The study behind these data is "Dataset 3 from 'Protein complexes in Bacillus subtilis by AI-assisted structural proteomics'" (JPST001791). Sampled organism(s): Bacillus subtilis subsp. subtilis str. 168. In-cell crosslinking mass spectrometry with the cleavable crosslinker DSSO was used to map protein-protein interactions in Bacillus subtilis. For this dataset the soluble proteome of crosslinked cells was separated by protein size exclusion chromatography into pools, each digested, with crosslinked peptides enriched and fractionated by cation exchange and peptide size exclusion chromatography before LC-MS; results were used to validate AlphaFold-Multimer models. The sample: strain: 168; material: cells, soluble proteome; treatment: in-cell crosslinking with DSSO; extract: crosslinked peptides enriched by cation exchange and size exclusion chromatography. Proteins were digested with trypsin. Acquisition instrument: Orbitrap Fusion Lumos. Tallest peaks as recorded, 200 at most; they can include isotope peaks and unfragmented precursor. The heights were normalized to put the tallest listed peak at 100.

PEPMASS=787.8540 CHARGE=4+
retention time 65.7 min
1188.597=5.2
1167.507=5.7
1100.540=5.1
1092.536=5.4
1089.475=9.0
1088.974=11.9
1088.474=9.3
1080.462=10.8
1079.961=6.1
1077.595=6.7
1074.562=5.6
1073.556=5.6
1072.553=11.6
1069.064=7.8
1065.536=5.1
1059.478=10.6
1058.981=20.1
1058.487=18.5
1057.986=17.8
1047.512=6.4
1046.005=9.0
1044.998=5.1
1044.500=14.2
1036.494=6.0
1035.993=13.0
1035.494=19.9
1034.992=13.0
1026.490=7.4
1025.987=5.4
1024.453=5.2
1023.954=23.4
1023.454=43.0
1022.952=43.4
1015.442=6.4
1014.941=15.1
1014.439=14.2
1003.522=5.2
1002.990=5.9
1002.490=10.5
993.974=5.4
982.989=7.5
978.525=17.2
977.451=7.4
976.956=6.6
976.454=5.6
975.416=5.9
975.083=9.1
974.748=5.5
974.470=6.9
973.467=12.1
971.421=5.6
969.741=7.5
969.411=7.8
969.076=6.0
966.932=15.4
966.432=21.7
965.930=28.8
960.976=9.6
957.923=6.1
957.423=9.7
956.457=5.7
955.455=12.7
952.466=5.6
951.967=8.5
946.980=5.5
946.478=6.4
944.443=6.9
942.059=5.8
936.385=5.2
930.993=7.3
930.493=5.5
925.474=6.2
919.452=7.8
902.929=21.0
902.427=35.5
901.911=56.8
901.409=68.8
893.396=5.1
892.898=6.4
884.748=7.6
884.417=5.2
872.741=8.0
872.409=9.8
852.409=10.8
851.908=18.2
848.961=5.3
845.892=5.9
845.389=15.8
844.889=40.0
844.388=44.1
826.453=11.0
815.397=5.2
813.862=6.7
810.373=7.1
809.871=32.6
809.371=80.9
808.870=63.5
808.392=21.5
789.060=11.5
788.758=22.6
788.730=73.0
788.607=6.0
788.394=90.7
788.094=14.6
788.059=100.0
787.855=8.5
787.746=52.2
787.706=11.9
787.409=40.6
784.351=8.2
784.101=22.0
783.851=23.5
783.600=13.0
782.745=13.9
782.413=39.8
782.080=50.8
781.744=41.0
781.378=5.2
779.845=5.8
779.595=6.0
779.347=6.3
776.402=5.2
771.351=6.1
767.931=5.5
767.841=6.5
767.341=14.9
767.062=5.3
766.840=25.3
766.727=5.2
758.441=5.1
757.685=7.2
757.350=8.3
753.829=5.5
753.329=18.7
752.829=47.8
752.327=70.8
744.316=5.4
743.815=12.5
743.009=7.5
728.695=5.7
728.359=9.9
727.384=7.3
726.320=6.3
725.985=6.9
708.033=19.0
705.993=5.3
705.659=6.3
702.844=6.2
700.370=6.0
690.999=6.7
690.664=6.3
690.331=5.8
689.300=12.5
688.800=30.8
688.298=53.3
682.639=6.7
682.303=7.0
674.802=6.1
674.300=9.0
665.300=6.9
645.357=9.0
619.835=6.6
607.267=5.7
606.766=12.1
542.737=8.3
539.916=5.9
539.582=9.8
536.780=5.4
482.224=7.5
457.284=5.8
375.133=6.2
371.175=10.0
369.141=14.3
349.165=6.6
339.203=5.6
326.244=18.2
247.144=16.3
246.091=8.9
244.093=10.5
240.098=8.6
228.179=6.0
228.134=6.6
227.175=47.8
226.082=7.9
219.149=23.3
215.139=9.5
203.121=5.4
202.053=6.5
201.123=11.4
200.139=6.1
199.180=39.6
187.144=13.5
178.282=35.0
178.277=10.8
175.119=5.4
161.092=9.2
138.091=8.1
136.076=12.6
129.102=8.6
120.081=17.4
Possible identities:
#1 ILVMNEDGTMNENALQYQGMDRFEC[+71.0371]R: very likely, 90%
Protein match: Valine--tRNA ligase (valS, Q05873)
Position in protein: 298-323
Taxon: Bacillus subtilis
Measured neutral mass: 3147.387 Da
Peak labels: 120.081 = imm(F); 136.076 = imm(Y); 175.119 = y1+; 199.180 = a2+; 226.082 = NE-H2O internal; 227.175 = b2+; 228.179 = b2+ isotope; 244.093 = NE internal; 246.091 = MN internal; 326.244 = b3+; 349.165 = y2+; 375.133 = MNE internal; 457.284 = b4+; 539.582 = y12+++; 539.916 = y12+++ isotope; 542.737 = y8++; 606.766 = y9++; 607.267 = y4-H2O+; 682.303 = y16+++; 682.639 = y16+++ isotope; 688.298 = y10++; 688.800 = y10++ isotope; 689.300 = y10++ 2nd isotope; 700.370 = b6+; 725.985 = y17+++; 726.320 = y17+++ isotope; 743.815 = y11-NH3++; 744.316 = y11-NH3++ isotope; 752.327 = y11++; 752.829 = y11++ isotope; 753.329 = y11++ 2nd isotope; 753.829 = y11++ 3rd isotope; 781.378 = y5+; 783.600 = precursor-NH3++++; 783.851 = precursor-NH3++++ isotope; 784.101 = precursor-NH3++++ 2nd isotope; 784.351 = precursor-NH3++++ 3rd isotope; 787.855 = precursor++++; 808.870 = y12++; 809.371 = y12++ isotope; 809.871 = y12++ 2nd isotope; 810.373 = y12++ 3rd isotope; 815.397 = b7+; 844.388 = y13++; 844.889 = y13++ isotope; 845.389 = y13++ 2nd isotope; 845.892 = y13++ 3rd isotope; 892.898 = y14-NH3++; 893.396 = y14-NH3++ isotope; 901.409 = y14++; 901.911 = y14++ isotope; 955.455 = b9-H2O+; 956.457 = b9-H2O+ isotope; 957.423 = y15-NH3++; 957.923 = y15-NH3++ isotope; 965.930 = y15++; 966.432 = y15++ isotope; 966.932 = y15++ 2nd isotope; 973.467 = b9+; 974.470 = b9+ isotope; 974.748 = y24+++; 975.083 = y24+++ isotope; 975.416 = y24+++ 2nd isotope; 1014.439 = y16-NH3++; 1014.941 = y16-NH3++ isotope; 1015.442 = y16-NH3++ 2nd isotope; 1022.952 = y16++; 1023.454 = y16++ isotope; 1023.954 = y16++ 2nd isotope; 1024.453 = y16++ 3rd isotope; 1079.961 = y17-NH3++; 1080.462 = y17-NH3++ isotope; 1088.474 = y17++; 1088.974 = y17++ isotope; 1089.475 = y17++ 2nd isotope; 1167.507 = y19++